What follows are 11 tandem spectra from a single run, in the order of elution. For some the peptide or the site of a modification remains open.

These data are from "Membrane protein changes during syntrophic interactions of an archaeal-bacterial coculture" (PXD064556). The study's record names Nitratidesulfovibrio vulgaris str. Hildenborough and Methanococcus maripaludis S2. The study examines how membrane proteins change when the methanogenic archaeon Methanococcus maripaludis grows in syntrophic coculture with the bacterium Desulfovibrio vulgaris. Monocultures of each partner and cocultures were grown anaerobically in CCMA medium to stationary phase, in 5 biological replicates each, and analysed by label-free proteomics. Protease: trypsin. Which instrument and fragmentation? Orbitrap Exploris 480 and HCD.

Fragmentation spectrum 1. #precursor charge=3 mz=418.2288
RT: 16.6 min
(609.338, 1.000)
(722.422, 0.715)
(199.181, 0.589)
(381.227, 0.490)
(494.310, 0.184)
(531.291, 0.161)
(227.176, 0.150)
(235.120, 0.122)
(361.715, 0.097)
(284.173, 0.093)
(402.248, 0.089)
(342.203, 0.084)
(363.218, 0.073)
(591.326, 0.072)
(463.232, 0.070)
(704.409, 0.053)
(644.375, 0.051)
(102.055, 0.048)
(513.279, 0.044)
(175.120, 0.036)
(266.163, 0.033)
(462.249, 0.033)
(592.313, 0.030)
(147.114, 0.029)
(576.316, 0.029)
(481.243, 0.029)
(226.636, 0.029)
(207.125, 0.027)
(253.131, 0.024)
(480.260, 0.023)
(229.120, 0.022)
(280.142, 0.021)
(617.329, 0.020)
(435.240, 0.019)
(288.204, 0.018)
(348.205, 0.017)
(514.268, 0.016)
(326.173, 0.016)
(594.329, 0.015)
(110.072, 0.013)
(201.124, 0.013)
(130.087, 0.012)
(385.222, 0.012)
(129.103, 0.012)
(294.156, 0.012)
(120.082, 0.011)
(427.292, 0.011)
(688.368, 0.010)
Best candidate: AAHTVEIENLR [high]
Theoretical neutral mass: 1251.6571 Da
Backbone bonds with an ion: 8 of 10
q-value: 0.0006
Organism: Nitratidesulfovibrio vulgaris
Order taken from the database: A2-H3, T4-V5
Ions assigned: immonium E (102.055), immonium H (110.072), y1 (175.120), b3 (280.142), y2 (288.204), y3-NH3 (385.222), y3 (402.248), b5-H2O (462.249), b5 (480.260), y4-H2O (513.279), y4-NH3 (514.268), y4 (531.291), y10++ (591.326), y5 (644.375)
Probably mixed in: ILDLPHK [z=2] - y1 (147.114), b2 (227.176), y2 (284.173), b3 (342.203), y3 (381.227), y4 (494.310), y5 (609.338), y6 (722.422)

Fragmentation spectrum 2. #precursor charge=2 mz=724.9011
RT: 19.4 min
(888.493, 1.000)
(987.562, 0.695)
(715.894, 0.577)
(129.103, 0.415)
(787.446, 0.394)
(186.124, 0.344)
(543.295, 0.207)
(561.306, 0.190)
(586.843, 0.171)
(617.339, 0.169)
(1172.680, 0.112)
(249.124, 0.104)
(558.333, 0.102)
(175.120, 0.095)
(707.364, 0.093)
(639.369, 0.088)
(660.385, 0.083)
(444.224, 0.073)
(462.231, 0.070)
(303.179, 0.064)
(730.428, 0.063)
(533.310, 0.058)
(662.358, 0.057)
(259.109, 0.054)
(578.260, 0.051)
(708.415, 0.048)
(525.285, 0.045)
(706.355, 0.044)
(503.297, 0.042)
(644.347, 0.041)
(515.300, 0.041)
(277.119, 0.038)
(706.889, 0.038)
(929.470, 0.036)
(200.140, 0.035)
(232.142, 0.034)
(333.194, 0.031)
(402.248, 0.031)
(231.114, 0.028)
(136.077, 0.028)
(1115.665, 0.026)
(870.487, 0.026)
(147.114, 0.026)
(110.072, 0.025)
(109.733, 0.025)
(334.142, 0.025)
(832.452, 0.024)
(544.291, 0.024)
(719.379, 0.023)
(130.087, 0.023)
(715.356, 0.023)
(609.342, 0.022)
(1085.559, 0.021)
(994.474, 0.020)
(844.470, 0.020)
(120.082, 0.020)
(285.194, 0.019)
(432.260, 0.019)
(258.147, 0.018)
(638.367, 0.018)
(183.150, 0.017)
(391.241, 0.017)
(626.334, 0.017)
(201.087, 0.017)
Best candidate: EFGKVTGINTVAGR [very high]
Theoretical neutral mass: 1447.7783 Da
Backbone bonds with an ion: 13 of 13
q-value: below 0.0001
Organism: Methanococcus maripaludis
Order taken from the database: none
Ions assigned: immonium F (120.082), y1 (175.120), int(GK) (186.124), y2 (232.142), a2 (249.124), int(VTG) (258.147), b2-H2O (259.109), b2 (277.119), int(GKV) (285.194), y3 (303.179), int(FGK) (333.194), b3 (334.142), y4 (402.248), int(FGKV) (432.260), b4-H2O (444.224), y5 (503.297), a5 (533.310), b5-H2O (543.295), y11++ (558.333), b5 (561.306), y12++ (586.843), y6 (617.339), b6-H2O (644.347), y13++ (660.385), b6 (662.358), p-H2O++ (715.894), b7 (719.379), y7 (730.428), y8 (787.446), y9-H2O (870.487), y9 (888.493), b9-NH3 (929.470), y10 (987.562), y11 (1115.665), y12 (1172.680)

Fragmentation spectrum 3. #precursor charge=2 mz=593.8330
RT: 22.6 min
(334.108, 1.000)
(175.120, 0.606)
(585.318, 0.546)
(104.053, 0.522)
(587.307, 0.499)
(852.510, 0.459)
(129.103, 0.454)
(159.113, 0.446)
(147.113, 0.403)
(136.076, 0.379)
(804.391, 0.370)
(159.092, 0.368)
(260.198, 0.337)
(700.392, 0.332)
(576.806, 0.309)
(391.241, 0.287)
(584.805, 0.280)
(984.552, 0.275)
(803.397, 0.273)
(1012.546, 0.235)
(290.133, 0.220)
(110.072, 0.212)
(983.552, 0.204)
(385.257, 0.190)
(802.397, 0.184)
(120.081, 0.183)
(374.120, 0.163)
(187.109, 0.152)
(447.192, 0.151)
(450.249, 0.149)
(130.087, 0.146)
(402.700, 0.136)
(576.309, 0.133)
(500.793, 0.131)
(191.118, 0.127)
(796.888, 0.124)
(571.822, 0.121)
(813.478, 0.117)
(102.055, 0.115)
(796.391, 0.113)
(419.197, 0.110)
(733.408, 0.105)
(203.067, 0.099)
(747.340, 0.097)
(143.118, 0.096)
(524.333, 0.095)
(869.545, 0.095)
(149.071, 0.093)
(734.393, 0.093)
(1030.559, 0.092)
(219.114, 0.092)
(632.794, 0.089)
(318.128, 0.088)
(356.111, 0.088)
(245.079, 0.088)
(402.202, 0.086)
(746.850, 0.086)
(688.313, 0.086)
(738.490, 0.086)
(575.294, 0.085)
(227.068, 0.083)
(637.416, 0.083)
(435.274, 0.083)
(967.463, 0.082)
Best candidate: WMNTIRPLR [high]
Theoretical neutral mass: 1185.6441 Da
Backbone bonds with an ion: 4 of 8
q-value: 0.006
Organism: Methanococcus maripaludis
Order taken from the database: N3-R6, P7-L8
Ions assigned: immonium M (104.053), immonium W (159.092), y1 (175.120), a2 (290.133), b2 (318.128), y3 (385.257), y7++ (435.274), y8++ (500.793), y4-NH3 (524.333), p-NH3++ (585.318), y5-NH3 (637.416), b6 (802.397), y7-NH3 (852.510), y7 (869.545), y8-NH3 (983.552), a8 (984.552), b8 (1012.546)

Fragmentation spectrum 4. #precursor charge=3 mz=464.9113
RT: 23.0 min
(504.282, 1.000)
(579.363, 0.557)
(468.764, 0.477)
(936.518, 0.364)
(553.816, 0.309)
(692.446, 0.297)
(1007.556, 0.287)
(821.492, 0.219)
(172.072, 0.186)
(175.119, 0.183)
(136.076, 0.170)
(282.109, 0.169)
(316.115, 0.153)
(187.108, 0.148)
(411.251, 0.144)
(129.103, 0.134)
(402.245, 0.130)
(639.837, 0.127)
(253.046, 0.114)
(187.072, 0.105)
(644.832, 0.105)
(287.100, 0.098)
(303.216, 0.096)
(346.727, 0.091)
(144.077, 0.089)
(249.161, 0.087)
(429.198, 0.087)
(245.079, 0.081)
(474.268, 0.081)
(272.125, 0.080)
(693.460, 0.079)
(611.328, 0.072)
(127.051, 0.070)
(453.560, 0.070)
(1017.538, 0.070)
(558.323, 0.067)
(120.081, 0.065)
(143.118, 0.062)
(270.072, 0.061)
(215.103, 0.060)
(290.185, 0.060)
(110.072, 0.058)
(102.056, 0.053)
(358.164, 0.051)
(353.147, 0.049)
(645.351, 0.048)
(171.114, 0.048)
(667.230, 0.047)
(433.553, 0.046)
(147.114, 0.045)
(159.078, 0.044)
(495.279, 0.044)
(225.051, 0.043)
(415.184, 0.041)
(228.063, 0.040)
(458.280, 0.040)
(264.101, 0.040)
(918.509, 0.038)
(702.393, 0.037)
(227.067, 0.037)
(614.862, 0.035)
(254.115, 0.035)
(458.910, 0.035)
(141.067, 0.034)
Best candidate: NGDVADELIYKR [very high]
Theoretical neutral mass: 1391.7045 Da
Backbone bonds with an ion: 10 of 11
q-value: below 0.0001
Organism: Methanococcus maripaludis
Order taken from the database: I9-Y10
Ions assigned: immonium E (102.056), immonium Y (136.076), int(VA-CO) (143.118), a2 (144.077), int(AD-CO) (159.078), int(VA) (171.114), b2 (172.072), y1 (175.119), int(AD) (187.072), int(DV-CO) (187.108), int(DV) (215.103), int(DE-H2O) (227.067), int(DE) (245.079), b3-NH3 (270.072), int(GDV) (272.125), b3 (287.100), y4++ (290.185), y2 (303.216), int(ADE) (316.115), y5++ (346.727), int(DEL) (358.164), y6-H2O++ (402.245), y6++ (411.251), int(VADE) (415.184), int(ADEL) (429.198), p-H2O+++ (458.910), y7++ (468.764), y8-H2O++ (495.279), y8++ (504.282), y9++ (553.816), y4 (579.363), y10++ (611.328), y11++ (639.837), y5 (692.446), y6 (821.492), y7-H2O (918.509), y7 (936.518), y8 (1007.556)

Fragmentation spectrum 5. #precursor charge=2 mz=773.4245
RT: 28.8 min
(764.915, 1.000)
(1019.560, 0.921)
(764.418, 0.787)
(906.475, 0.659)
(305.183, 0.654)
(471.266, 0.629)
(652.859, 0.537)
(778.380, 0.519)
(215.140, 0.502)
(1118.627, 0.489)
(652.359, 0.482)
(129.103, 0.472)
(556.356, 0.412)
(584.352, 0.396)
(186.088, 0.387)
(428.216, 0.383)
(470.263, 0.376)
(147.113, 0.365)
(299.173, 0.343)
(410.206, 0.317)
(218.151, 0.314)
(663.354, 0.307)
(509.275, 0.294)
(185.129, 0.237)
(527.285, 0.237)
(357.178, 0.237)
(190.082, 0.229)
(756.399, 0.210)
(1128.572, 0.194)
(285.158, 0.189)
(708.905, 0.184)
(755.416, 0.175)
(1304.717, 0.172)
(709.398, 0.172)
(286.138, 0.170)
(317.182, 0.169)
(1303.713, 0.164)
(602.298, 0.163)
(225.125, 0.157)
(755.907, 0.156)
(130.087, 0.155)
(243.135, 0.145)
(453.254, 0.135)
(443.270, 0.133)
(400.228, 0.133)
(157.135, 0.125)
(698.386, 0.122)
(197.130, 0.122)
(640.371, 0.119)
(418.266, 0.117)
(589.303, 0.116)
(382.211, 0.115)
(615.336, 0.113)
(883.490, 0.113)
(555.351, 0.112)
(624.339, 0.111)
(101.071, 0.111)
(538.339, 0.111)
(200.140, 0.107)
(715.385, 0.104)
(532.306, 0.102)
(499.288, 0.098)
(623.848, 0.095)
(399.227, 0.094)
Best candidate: ELGQVLKDMNISAK [very high]
Theoretical neutral mass: 1544.8232 Da
Backbone bonds with an ion: 13 of 13
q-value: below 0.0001
Organism: Nitratidesulfovibrio vulgaris
Order taken from the database: none
Ions assigned: immonium Q (101.071), y1-H2O (129.103), y1-NH3 (130.087), y1 (147.113), int(GQ) (186.088), y2-H2O (200.140), a2 (215.140), y2 (218.151), b2-H2O (225.125), b2 (243.135), int(GQV) (285.158), int(LGQ) (299.173), y3 (305.183), b4-H2O (410.206), y4 (418.266), b4 (428.216), a5 (499.288), b5-H2O (509.275), b5 (527.285), y5 (532.306), y11-NH3++ (615.336), y11++ (623.848), b6 (640.371), y12++ (652.359), y12++ isotope (652.859), y6 (663.354), y13++ (708.905), p-H2O++ (764.418), p-NH3++ (764.915), y7 (778.380), b8 (883.490), y8 (906.475), y9 (1019.560), y10 (1118.627), b10 (1128.572), y12 (1303.713), y12 isotope (1304.717)

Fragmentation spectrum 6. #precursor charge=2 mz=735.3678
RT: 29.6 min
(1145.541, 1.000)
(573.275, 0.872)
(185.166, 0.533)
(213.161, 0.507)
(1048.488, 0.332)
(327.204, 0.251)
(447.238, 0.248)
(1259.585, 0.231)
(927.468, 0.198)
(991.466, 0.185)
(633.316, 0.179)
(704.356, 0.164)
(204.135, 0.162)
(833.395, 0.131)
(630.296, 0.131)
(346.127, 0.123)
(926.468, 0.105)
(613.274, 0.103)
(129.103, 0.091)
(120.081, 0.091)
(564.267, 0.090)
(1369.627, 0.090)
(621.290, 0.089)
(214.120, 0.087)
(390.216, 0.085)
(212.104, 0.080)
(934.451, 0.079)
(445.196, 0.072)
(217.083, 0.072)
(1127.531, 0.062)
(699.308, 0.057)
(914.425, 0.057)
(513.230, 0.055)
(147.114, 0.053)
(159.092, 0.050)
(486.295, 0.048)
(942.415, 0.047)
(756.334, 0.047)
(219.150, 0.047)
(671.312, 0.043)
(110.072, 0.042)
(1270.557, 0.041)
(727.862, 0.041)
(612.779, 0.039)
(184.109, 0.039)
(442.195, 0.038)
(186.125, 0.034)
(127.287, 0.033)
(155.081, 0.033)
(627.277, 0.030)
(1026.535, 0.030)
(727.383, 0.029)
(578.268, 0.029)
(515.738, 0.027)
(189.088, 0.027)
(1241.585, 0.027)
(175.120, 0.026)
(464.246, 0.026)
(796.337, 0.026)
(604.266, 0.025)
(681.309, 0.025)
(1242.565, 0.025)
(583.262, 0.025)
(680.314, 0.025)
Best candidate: SEEVVPGVFYDTK [high]
Theoretical neutral mass: 1468.7086 Da
Backbone bonds with an ion: 5 of 12
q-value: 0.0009
Organism: Nitratidesulfovibrio vulgaris
Order taken from the database: S1-E2, P6-T12
Ions assigned: immonium F (120.081), y1-H2O (129.103), y1 (147.114), a2 (189.088), b2 (217.083), b3 (346.127), b4 (445.196), y8 (926.468)

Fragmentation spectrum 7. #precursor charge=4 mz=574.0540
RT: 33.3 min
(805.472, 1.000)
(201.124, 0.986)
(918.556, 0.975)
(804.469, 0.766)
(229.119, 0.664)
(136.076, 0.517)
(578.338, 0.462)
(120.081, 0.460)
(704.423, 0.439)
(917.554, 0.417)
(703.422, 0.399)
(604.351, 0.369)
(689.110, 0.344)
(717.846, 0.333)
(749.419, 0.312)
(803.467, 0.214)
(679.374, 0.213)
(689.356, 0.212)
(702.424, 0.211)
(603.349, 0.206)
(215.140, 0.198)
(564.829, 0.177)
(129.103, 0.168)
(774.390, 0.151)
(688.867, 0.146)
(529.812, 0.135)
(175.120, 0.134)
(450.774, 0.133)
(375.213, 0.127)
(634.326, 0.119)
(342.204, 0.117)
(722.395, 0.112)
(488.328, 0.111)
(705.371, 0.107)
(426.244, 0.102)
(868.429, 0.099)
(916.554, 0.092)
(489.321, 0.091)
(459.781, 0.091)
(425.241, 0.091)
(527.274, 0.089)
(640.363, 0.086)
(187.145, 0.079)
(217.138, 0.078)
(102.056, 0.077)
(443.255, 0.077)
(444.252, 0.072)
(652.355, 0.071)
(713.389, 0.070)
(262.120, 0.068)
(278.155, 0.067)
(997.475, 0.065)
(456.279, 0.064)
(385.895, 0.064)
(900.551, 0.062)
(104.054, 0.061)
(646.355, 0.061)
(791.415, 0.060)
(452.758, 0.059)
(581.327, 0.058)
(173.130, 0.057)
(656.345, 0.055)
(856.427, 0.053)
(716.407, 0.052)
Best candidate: ISKTDLEGKNPLEYALQDMK [high]
Theoretical neutral mass: 2292.1671 Da
Backbone bonds with an ion: 6 of 19
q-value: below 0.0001
Organism: Methanococcus maripaludis
Order taken from the database: I1-S2, K3-L12, L16-D18, M19-K20
Ions assigned: immonium E (102.056), immonium M (104.054), y1-H2O (129.103), immonium Y (136.076), a2 (173.130), b2 (201.124), y2 (278.155), y5 (634.326), b6-H2O (640.363), y6 (705.371), b13++ (713.389), y7 (868.429), y8 (997.475)
Probably mixed in: DILTVDTLVR [z=2] - y1 (175.120), b2 (229.119), b3 (342.204), b4 (443.255), y5 (603.349), y6 (702.424), y7 (803.467), y8 (916.554)

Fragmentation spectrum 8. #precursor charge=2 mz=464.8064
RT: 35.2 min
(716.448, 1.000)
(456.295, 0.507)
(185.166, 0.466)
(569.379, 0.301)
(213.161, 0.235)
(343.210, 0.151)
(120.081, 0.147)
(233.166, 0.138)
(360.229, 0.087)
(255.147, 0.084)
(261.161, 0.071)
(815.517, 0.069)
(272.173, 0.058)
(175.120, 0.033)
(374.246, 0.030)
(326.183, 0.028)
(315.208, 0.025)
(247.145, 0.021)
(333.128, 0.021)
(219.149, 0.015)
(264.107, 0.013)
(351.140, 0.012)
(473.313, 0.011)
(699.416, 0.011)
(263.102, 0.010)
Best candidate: LVFLLAPR [very high]
Theoretical neutral mass: 927.5906 Da
Backbone bonds with an ion: 7 of 7
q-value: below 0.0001
Organism: Methanococcus maripaludis
Order taken from the database: none
Ions assigned: immonium F (120.081), y1 (175.120), a2 (185.166), b2 (213.161), int(VF-CO) (219.149), int(FL-CO) (233.166), int(VF) (247.145), y2-NH3 (255.147), int(FL) (261.161), y2 (272.173), y3-NH3 (326.183), y3 (343.210), b3 (360.229), int(FLL) (374.246), y4 (456.295), b4 (473.313), y5 (569.379), y6-NH3 (699.416), y6 (716.448), y7 (815.517)

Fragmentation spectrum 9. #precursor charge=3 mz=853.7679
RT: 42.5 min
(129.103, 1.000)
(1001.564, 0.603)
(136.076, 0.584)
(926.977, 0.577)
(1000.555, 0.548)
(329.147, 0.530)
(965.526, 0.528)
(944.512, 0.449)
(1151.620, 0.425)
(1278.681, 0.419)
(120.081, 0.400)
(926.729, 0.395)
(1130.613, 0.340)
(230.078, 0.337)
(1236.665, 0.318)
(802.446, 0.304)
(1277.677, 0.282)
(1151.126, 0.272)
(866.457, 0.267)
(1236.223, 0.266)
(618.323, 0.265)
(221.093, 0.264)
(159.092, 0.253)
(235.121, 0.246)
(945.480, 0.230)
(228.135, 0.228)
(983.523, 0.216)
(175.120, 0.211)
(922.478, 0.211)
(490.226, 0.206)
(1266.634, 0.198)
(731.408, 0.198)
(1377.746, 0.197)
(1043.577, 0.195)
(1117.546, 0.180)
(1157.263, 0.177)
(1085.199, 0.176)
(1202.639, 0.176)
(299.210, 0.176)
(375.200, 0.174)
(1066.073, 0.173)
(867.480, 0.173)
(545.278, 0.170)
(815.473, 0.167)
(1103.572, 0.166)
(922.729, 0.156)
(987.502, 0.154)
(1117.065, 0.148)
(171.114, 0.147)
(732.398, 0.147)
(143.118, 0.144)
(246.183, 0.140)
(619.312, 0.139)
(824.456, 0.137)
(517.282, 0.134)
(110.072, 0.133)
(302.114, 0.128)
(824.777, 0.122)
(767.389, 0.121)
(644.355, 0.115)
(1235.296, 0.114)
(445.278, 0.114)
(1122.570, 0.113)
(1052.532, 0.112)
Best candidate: VAGVEEDTATGDVIVEVEDAVKGEK [low]
Ions assigned: y1-H2O (129.103), a2 (143.118), b2 (171.114), b3 (228.135), y20++ (1052.532), y10 (1103.572), y21++ (1117.065), y11 (1202.639)
Probably mixed in: EPLPPHNVVWDFSVEELQQAKV [z=3] - y2 (246.183), y4 (445.278), y7 (815.473), y8 (944.512), y9 (1043.577), y10 (1130.613)

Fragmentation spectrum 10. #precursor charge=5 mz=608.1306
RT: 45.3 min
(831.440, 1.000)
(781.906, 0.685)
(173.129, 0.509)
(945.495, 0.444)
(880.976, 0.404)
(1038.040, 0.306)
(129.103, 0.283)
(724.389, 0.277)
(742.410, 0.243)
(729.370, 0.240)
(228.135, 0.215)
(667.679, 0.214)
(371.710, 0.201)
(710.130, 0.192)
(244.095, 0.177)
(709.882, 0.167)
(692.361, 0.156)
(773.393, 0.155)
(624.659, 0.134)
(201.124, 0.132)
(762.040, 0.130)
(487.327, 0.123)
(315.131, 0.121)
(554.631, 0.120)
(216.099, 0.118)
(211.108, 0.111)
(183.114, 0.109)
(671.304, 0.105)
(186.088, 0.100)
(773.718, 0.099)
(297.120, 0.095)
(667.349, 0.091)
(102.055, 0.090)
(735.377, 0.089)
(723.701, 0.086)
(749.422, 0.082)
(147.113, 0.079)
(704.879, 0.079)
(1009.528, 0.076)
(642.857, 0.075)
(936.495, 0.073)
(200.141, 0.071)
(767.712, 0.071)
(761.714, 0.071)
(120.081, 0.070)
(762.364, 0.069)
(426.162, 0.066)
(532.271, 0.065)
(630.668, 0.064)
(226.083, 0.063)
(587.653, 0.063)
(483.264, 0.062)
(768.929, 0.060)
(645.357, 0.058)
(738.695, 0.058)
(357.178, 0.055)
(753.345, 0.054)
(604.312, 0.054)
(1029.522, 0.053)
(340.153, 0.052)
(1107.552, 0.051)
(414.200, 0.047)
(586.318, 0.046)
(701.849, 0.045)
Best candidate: SLNEAIKEEIEMIKFIYDKPIDAQAK [high]
Theoretical neutral mass: 3035.5889 Da
Backbone bonds with an ion: 7 of 25
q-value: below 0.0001
Organism: Methanococcus maripaludis
Order taken from the database: S1-L2, N3-I13, F15-K19, D22-A25
Ions assigned: immonium E (102.055), immonium F (120.081), y1-H2O (129.103), y1 (147.113), a2 (173.129), b2-H2O (183.114), y2-H2O (200.141), b2 (201.124), int(NEA-H2O) (297.120), int(NEA) (315.131), y7++ (371.710), y5 (532.271), y6 (645.357), y12++ (704.879), y7 (742.410), y13++ (768.929), b16-NH3++ (936.495)
Probably mixed in: LNEGQEVVDYLREHFDLNLK [z=4] - b2 (228.135), b3 (357.178), b4 (414.200), y4 (487.327), b6 (671.304), y6 (749.422)

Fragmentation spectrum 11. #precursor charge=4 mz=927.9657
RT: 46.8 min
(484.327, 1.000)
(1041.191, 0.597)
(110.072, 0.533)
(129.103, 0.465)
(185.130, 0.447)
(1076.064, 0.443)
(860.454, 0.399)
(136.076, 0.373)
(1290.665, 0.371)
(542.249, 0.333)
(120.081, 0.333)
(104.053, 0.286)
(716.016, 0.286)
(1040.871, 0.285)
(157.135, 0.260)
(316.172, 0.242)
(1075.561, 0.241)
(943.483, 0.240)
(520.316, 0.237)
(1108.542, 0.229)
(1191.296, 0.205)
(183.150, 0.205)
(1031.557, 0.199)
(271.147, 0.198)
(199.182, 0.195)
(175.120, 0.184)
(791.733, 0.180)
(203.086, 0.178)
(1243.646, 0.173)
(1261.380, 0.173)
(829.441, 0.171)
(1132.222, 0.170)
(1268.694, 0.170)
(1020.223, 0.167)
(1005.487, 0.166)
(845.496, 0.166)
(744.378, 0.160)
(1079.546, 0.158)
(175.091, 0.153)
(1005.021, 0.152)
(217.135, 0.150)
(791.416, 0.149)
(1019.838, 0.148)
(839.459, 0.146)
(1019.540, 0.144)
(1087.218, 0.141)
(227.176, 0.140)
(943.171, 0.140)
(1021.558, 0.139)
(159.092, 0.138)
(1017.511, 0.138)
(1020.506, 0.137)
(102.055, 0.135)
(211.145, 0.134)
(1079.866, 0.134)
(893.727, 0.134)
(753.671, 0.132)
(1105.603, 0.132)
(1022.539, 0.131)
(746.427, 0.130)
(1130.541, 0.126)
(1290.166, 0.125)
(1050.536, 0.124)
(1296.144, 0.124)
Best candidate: IAMASDPESLDPHM[Oxidation]QLSGPILAYSHWVFDPLVR [high]
Theoretical neutral mass: 3707.8116 Da
Backbone bonds with an ion: 8 of 32
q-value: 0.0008
Organism: Nitratidesulfovibrio vulgaris
Order taken from the database: I1-A2, A4-D6, P7-D11, P12-W26, F28-D29, P30-V32
Ions assigned: immonium E (102.055), immonium M (104.053), immonium H (110.072), immonium F (120.081), immonium Y (136.076), a2 (157.135), immonium W (159.092), y1 (175.120), b2 (185.130), b3 (316.172), y4 (484.327), int(PESLD) (542.249), y6 (746.427), y7 (845.496), y22+++ (860.454), y27+++ (1040.871), y22++ (1290.166), y22++ isotope (1290.665)